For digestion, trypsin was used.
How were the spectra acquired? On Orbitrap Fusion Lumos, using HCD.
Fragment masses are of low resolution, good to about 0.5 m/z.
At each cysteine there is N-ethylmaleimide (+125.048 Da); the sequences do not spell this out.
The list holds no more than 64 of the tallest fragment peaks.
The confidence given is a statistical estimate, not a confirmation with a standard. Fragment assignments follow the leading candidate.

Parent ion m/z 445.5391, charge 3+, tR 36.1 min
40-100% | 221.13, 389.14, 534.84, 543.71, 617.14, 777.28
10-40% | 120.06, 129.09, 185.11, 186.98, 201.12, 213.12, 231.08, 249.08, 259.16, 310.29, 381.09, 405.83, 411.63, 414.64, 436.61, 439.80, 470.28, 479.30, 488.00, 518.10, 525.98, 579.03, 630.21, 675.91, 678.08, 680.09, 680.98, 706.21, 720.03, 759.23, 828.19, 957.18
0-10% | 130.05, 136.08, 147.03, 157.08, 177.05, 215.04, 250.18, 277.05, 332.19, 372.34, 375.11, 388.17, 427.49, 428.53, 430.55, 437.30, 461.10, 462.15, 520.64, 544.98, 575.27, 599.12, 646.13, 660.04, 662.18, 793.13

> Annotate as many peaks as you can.
imm. F (120.06); imm. Y (136.08); y1 (147.03); a2 (221.13); b2 (249.08); y5-H2O 2+ (332.19); y3 (381.09); y6 2+ (414.64); y7 2+ (479.30); y4 (518.10); y8-H2O 2+ (534.84); y8 2+ (543.71); y9 2+ (617.14); y5 (680.98); y6 (828.19); y7 (957.18)

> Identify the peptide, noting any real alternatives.
TFEEFYHAYK
Posterior probability: 99%
Runners-up: none close

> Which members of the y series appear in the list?
y1, y3, y4, y5, y6, y7, y8 and y9.

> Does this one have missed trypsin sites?
No site was missed.

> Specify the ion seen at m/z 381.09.
m/z 381.09: y3, the last 3 residues (AYK), charge 1+.